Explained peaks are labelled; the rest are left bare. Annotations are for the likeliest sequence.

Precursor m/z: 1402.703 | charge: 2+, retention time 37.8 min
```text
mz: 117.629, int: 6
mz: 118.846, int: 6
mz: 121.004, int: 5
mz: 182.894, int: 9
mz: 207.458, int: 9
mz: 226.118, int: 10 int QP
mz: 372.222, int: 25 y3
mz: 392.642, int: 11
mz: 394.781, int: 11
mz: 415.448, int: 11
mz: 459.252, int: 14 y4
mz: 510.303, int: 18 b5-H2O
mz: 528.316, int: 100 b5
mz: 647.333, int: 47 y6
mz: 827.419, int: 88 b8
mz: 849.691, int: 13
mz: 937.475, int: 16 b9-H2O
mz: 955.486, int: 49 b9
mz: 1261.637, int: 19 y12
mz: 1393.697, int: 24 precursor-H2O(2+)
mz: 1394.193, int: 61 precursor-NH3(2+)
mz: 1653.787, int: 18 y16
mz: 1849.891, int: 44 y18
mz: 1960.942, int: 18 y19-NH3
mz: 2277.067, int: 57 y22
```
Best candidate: KAQSLPSDQPVGTFSPLTTSDTSSPQK
Reliability: highly likely, 90%
Not ruled out: none close
Mods: none
Explained intensity: 88%
Cleavages seen: 8 of 26
Observed mass: 2803.391 Da

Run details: The analysed material came from Homo sapiens. Fragmentation: HCD.